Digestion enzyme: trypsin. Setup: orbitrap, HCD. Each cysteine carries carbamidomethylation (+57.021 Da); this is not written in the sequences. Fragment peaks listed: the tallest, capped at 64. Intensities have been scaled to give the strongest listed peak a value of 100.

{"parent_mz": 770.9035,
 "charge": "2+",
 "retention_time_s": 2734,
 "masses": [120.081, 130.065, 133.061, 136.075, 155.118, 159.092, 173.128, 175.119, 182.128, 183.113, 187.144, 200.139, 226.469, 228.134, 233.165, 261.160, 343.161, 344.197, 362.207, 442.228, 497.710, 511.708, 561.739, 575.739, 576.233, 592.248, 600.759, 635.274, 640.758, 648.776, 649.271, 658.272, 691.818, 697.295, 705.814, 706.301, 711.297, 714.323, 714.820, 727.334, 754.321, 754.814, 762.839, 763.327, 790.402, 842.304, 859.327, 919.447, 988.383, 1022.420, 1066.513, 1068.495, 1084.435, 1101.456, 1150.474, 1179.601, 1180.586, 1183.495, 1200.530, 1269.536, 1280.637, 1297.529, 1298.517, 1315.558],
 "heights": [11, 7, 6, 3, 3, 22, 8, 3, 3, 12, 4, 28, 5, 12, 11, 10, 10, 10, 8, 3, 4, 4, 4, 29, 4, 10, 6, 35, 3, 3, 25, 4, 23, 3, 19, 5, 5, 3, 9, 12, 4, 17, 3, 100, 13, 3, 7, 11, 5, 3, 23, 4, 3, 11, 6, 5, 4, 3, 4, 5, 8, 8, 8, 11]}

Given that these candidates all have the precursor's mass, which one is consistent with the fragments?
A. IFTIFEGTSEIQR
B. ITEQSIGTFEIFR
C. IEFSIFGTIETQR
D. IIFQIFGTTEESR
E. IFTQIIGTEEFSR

Option A: IFTIFEGTSEIQR. Ion matches (b and y): 8 for A, 1 for B, 1 for C, 1 for D and 5 for E.

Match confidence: very high
Fragment assignments:
imm F 120.08
y1 175.12
a2 233.17
b2 261.16
b3-H2O 344.20
b3 362.21
y7 790.40
y8 919.45
y9 1066.51
y10 1179.60
y11 1280.64